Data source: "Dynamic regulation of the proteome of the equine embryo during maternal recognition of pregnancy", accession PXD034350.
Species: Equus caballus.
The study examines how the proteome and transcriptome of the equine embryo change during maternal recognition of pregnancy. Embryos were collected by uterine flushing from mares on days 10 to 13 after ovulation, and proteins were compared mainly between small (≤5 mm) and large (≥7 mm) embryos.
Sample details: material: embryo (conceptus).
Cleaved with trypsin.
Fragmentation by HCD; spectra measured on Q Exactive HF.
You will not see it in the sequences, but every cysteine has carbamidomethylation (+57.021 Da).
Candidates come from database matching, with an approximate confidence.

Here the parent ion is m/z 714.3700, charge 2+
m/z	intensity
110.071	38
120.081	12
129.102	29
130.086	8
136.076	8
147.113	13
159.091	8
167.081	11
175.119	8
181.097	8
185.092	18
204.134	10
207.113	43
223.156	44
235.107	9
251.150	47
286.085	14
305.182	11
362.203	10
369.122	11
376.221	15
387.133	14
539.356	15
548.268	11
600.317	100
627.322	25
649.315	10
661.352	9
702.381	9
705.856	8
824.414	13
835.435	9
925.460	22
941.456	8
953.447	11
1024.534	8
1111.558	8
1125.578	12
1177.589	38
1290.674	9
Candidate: HLGGEVSCLVAGTK (99%)
Precursor error: +1.1 ppm | Explained intensity: 42% | Protein's organism: Equus caballus | Order not shown by the fragments: G3-V6, S7-L9, G12-T13
Explained peaks:
  147.113 y1
  305.182 y3
  376.221 y4
  835.435 y8
  1177.589 y12
  1290.674 y13
  251.150 b2
  953.447 b9
  129.102 y1-H2O
  130.086 y1-NH3
  223.156 a2
  925.460 a9
  705.856 p-NH3++
  110.071 immonium H